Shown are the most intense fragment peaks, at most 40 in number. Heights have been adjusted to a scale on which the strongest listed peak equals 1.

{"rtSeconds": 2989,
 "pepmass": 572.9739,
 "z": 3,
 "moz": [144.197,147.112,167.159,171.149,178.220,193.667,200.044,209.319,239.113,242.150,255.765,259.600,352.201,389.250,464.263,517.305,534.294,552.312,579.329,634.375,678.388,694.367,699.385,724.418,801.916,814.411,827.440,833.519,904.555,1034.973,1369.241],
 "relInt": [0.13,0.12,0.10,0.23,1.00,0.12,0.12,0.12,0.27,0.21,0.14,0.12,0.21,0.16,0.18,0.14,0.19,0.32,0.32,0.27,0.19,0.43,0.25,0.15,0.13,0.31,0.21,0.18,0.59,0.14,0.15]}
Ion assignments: 147.11 is y1, 171.15 is a2, 389.25 is y2, 464.26 is b4, 552.31 is y3, 634.38 is b6, 699.39 is y4, 814.41 is y5
Likeliest peptide: VVQHLGPATDFYK(+114.04)K - 0.98
Modifications: a diglycine remnant of ubiquitin on K13; Formula: C79H121N21O22; Bonds covered: 7 of 13; Protein: Protein transport protein Sec24B (SEC24B, O95487); Species: Homo sapiens; Observed mass: 1715.900 Da; Order taken from the database: V1-H4, L5-G6, P7-T9

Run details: The material is from Homo sapiens. Sample conditions: strain: HEK293T; material: cells; genotype: mysterin RING finger mutant (H4014N) overexpression; extract: K-ε-GG ubiquitin remnant peptide enrichment. Digest: trypsin. The instrument in this experiment was Orbitrap Fusion Lumos; ions were fragmented by HCD.